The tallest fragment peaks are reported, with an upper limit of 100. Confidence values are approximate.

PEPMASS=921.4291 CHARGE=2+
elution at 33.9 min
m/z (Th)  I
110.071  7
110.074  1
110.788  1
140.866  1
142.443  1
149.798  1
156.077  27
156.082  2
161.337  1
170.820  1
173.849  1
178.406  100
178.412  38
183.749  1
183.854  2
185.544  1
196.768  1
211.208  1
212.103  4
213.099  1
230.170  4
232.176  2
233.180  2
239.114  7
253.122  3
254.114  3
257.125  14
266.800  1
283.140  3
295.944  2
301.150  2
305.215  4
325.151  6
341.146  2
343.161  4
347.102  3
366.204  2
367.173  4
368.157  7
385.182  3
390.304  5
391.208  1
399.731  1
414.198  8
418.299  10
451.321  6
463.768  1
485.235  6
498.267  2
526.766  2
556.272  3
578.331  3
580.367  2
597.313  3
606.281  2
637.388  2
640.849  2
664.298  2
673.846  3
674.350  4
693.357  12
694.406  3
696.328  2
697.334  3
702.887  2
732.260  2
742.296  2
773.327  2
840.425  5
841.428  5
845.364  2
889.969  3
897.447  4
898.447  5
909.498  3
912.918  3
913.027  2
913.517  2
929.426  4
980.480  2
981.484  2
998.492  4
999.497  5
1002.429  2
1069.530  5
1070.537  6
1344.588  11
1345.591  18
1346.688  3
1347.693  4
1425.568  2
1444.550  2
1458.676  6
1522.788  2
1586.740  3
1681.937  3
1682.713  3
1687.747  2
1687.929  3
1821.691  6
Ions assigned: immonium H (110.071), y1 (156.077), y2-18 (239.114), y2 (257.125), tag ion (305.215), internal AC(cam)D (347.102), y3-18 (367.173), y3-17 (368.157), y3 (385.182), a1 (390.304), b1 (418.299), y4 (498.267), b2 (578.331), b3 (693.357), y6 (773.327), b4 (840.425), b4+i (841.428), b5 (897.447), b5+i (898.447), p-17^2 (912.918), b6-18 (980.480), b6 (998.492), b6+i (999.497), y9 (1002.429), b7 (1069.530), b7+i (1070.537), b9 (1344.588)
Rank 1: (tmtpro)-IC(cam)DFGTAC(cam)DIQTH, probability 99%
Formula: C71[13C]7H121N19[15N]2O26S2; Theoretical neutral mass: 1840.8409 Da; Precursor mass error: +1.5 ppm; From protein: Mitogen-activated protein kinase kinase kinase 7 (MAP3K7, O43318); Position in protein: 173-185; Protein's organism: Homo sapiens; Peptide ends: one end was not made by the enzyme; Order not shown by the fragments: C8-D9

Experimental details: Species: Homo sapiens. Conditions of this sample: strain: HCT116; material: cell lysate; extract: soluble fraction after 48-58 °C heat gradient; multiplexed treatments: water control, O-acetyl-ADP-ribose, ADP-ribose, nicotinamide, NAD, AMP (1 mM each). Digested with trypsin. Fragmentation was carried out by HCD, with Orbitrap Fusion Lumos as the instrument.